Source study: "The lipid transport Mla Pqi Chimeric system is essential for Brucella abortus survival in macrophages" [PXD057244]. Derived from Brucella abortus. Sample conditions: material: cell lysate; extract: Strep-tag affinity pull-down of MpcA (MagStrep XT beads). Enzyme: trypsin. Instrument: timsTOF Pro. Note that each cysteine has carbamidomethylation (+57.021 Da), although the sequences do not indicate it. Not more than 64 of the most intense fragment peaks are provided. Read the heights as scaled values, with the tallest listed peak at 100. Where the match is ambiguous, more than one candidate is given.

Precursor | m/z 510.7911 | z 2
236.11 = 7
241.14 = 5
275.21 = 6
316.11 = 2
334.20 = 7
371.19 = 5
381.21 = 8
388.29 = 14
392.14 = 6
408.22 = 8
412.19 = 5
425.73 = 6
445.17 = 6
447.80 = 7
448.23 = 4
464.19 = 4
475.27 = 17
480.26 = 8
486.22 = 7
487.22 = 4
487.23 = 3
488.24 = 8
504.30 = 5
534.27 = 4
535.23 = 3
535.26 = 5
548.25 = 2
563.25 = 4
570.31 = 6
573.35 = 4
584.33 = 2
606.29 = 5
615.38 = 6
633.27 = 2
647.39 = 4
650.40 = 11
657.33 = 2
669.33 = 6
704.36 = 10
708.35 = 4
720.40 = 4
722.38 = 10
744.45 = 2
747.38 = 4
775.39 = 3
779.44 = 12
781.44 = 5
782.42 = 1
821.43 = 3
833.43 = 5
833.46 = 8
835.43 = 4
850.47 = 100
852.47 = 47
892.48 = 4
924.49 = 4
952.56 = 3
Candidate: AVAEDFLKK, probability 99%
Error: +2.4 ppm
Share of listed intensity explained: 42%
Bonds covered: 7 of 8
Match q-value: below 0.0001
Protein match: ABC transporter, periplasmic substrate-binding protein, hypothetical (BruAb1_0220, Q57FF5)
Observed mass: 1019.568 Da
Order taken from the database: none
What each peak is: {"850.47": "y7", "475.27": "y8++", "388.29": "y3", "779.44": "y6", "650.40": "y5", "381.21": "y6-H2O++", "486.22": "b5", "275.21": "y2", "425.73": "y7++", "371.19": "b4", "833.43": "y7-NH3"}